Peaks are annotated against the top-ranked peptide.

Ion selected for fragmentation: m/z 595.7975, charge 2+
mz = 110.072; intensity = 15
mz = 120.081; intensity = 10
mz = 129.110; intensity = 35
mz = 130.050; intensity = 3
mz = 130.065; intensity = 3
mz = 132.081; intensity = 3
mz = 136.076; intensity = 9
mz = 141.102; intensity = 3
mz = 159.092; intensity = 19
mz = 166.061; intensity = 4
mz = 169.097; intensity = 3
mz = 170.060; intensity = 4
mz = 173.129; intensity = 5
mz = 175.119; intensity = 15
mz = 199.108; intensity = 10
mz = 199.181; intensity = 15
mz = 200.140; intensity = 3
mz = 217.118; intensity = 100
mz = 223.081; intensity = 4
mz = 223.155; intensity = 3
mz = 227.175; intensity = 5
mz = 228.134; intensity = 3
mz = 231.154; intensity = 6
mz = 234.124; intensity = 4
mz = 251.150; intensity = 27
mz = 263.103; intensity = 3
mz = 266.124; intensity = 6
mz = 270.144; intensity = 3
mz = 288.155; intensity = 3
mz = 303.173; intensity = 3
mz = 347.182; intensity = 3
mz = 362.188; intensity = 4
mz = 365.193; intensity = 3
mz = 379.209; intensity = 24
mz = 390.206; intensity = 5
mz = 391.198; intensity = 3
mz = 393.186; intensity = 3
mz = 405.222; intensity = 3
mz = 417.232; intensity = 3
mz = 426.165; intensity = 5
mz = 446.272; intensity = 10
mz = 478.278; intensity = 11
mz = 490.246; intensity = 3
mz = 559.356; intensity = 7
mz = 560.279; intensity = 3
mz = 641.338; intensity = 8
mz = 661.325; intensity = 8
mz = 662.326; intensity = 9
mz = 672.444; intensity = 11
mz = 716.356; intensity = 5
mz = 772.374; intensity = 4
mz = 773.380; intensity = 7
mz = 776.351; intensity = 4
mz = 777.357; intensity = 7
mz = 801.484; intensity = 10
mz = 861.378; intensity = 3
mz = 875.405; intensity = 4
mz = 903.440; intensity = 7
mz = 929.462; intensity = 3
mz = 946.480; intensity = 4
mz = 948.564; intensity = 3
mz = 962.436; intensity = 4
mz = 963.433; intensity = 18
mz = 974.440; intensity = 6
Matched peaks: immonium H = 110.072, immonium F = 120.081, immonium Y = 136.076, int. AP-CO = 141.102, int. AP = 169.097, y2-H2O = 199.108, int. QV-CO = 200.140, y2 = 217.118, a2 = 223.155, int. QV = 228.134, b2 = 251.150, int. FD = 263.103, int. HQ = 266.124, y3-H2O = 270.144, y3 = 288.155, int. HQV = 365.193, b3 = 379.209, int. QVY = 391.198, int. YFD = 426.165, b4 = 478.278, b5 = 641.338, b7 = 903.440
Peptide matches:
1. LHQVYFDAPT: 0.99
Mods: none; Elemental formula: C56H79N13O16; Explained intensity: 49%; Bonds covered: 6 of 9; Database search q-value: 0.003; From protein: Synaptophysin (SYP, P08247); Species: Homo sapiens; Observed mass: 1189.580 Da; Cleavage: one end was not made by the enzyme

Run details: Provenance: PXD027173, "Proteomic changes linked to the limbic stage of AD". Source species: Homo sapiens. Sample conditions: material: brain tissue, entorhinal cortex; clinical group: Alzheimer's disease (Braak stage III-IV); extract: NAS-d3 chemical acetylation, unenriched peptides (global proteome and acetylome). Proteins were subjected to digestion with trypsin. Spectra were acquired by HCD fragmentation; the instrument was Q Exactive HF.